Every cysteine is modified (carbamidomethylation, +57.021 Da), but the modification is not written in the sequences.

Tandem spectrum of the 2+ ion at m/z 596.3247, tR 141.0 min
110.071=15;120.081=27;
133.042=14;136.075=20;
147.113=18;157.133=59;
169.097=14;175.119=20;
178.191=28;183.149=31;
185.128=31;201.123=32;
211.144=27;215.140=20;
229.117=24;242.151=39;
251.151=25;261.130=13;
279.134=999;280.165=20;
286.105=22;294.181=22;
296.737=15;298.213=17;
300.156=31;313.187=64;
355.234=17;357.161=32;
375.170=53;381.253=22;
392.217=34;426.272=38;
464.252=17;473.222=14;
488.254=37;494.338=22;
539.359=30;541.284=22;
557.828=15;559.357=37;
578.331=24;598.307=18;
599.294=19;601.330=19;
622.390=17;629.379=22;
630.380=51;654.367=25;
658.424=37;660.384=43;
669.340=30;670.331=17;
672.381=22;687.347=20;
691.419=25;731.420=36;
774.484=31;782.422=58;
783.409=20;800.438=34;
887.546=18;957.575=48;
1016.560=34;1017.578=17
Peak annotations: imm. C(cam) at 133.042, imm. Y at 136.075, a2 at 157.133, LP-CO internal at 183.149, b2 at 185.128, LP internal at 211.144, TL internal at 215.140, LQ internal at 242.151, y2 at 279.134, b3 at 313.187, LQL internal at 355.234, LCT-H2O internal at 357.161, LCT internal at 375.170, y3 at 392.217, b4 at 426.272, LCTL internal at 488.254, b6-H2O at 669.340, b6-NH3 at 670.331, b6 at 687.347, b7-H2O at 782.422, b7-NH3 at 783.409, b7 at 800.438
Candidate: ALQLCTLLPY (confidence 0.99)
Formula: C55H90N12O15S; Precursor error: -1.7 ppm; Matched intensity: 62%; Backbone bonds with an ion: 6 of 9; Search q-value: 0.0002; Species: Homo sapiens; Precursor neutral mass: 1190.635 Da; Termini: one end was not made by the enzyme

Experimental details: The sample was sourced from Homo sapiens. The sample: material: retinal pigment epithelium, organelle-enriched fraction; clinical group: early AMD (Minnesota Grading System stage 2). The sample was digested using trypsin. Analysis was carried out on Orbitrap Fusion Lumos.